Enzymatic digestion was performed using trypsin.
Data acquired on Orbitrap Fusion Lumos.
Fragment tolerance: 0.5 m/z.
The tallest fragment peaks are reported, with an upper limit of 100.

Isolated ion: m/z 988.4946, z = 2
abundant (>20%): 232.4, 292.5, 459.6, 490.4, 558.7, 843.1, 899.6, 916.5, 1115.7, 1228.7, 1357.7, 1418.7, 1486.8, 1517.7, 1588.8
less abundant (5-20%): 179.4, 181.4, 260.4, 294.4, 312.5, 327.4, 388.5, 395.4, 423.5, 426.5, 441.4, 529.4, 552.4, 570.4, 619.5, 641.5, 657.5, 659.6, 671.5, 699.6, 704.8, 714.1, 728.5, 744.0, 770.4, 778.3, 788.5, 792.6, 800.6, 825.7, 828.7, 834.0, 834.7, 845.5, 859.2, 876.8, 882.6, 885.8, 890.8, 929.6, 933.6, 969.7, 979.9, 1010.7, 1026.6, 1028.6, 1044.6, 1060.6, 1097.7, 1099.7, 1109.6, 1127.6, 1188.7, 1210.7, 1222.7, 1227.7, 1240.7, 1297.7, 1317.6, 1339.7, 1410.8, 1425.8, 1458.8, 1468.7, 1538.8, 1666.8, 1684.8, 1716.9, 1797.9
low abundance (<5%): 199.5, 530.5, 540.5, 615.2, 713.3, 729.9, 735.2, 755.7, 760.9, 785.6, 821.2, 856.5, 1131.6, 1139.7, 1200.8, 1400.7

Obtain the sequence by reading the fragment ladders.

The uncharged mass of the precursor at m/z 988.4946 (2+) is 1974.975 Da.

y series, C-terminal end first, starting from the mass of water plus a proton (19.018):
y? 490.4: +471.4 = a gap, not read here
y? 619.5: +129.1 = E
y? 1060.6: +441.1 = a gap, not read here
y? 1131.6: +71.0 = A
y? 1188.7: +57.1 = G
y? 1317.6: +128.9 = E
y? 1418.7: +101.1 = T
y? 1517.7: +99.0 = V
y? 1588.8: +71.1 = A
y? 1716.9: +128.1 = K/Q
Gap from the last y ion to MH+: 259.1 = possibly C(+57.02) + V, or K/Q + M

b series, read from the N-terminus, starting from a proton (1.007):
b2 260.4: +259.4 = possibly C(+57.02) + V, or K/Q + M
b3 388.5: +128.1 = K/Q
b4 459.6: +71.1 = A
b? 788.5: +328.9 = a gap, not read here
b? 845.5: +57.0 = G
b? 916.5: +71.0 = A
b? 1044.6: +128.1 = K/Q
b? 1115.7: +71.1 = A
b? 1228.7: +113.0 = L/I
b? 1357.7: +129.0 = E
b? 1486.8: +129.1 = E
b? 1684.8: +198.0 = possibly P + T, or V + V
End of the b ladder to MH+ - H2O: 273.2 = possibly C(+57.02) + L/I, or S + W

Partial sequence: <gap 259.4>(K/Q)AVTEGA(K/Q)ALEE<gap 198.0><gap 273.2>. Read L as L or I.

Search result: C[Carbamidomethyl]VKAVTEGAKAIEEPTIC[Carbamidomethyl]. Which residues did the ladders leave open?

259.4 = C[Carbamidomethyl]V (calculated 259.099)
198.0 = PT (calculated 198.100)
273.2 = IC[Carbamidomethyl] (calculated 273.115)
Peptide mass: 1974.975 Da (calculated).

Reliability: secure, 99%
What each peak is:
y4 490.4
y5 +E 619.5
y9 1060.6
y10 +A 1131.6
y11 +G 1188.7
y12 +E 1317.6
y13 +T 1418.7
y14 +V 1517.7
y15 +A 1588.8
y16 +K 1716.9
y16 2+ 859.2
b2 +C[Carbamidomethyl]V 260.4
b3 +K 388.5
b4 +A 459.6
b7 +VTE 788.5
b8 +G 845.5
b9 +A 916.5
b10 +K 1044.6
b11 +A 1115.7
b12 +I 1228.7
b13 +E 1357.7
b14 +E 1486.8
b14 2+ 744.0
b15 2+ +P 792.6
b16 +T 1684.8
b16 2+ 843.1
y13-H2O 1400.7
b4-H2O 441.4
b5-H2O 540.5
b6-H2O 641.5
b7-H2O 770.4
b10-H2O 1026.6
b11-H2O 1097.7
b12-H2O 1210.7
b13-H2O 1339.7
b14-H2O 1468.7
b16-H2O 1666.8
a12 1200.8
a14 1458.8
b11 2+ or b5 558.7
prec-H2O 2+ 979.9